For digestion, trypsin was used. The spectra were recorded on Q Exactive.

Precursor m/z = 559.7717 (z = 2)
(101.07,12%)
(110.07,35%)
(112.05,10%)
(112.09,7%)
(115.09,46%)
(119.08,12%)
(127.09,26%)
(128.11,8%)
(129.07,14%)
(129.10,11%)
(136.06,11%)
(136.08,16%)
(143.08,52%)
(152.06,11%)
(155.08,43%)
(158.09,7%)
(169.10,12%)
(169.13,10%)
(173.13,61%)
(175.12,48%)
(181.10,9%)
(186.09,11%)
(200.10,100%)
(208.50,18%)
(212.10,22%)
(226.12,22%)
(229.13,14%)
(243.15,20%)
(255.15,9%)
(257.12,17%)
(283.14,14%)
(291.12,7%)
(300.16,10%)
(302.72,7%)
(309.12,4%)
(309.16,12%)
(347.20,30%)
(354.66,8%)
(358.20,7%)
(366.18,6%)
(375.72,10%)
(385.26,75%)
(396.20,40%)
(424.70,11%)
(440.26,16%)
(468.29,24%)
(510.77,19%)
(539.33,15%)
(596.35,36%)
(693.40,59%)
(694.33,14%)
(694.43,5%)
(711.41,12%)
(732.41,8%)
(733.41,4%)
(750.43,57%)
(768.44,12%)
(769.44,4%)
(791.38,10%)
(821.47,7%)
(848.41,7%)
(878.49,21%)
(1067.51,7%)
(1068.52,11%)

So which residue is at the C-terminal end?
Arginine (R).

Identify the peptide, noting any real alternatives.
1. AAGAGPGAT[Phospho]PLR [very strong]

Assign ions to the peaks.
[(175.12, "y1+"), (385.26, "y3+"), (694.33, "y6+"), (791.38, "y7+"), (396.20, "y7++"), (848.41, "y8+"), (424.70, "y8++"), (143.08, "b2+"), (200.10, "b3+"), (158.09, "y1-NH3+"), (468.29, "y4-H3PO4+"), (539.33, "y5-H3PO4+"), (596.35, "y6-H3PO4+"), (693.40, "y7-H3PO4+"), (347.20, "y7-H3PO4++"), (750.43, "y8-H3PO4+"), (375.72, "y8-H3PO4++"), (821.47, "y9-H3PO4+"), (878.49, "y10-H3PO4+"), (115.09, "a2+"), (101.07, "int. AG-CO"), (127.09, "int. GP-CO"), (129.07, "int. AG"), (155.08, "int. GP"), (186.09, "int. GAG"), (212.10, "int. GPG"), (226.12, "int. AGP"), (257.12, "int. AGAG"), (283.14, "int. GAGP"), (112.09, "immonium R-NH3")]

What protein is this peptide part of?
Pre-mRNA-splicing factor cef-1 (cef-1, Q7SAF6), residues 428 to 439.

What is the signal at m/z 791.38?
It is y7+ at m/z 791.38: the last 7 residues (PGATPLR), charge 1+.

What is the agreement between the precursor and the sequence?
A theoretical m/z of 559.7713 puts the error at +0.6 ppm.

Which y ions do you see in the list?
y1, y3, y6, y7 and y8.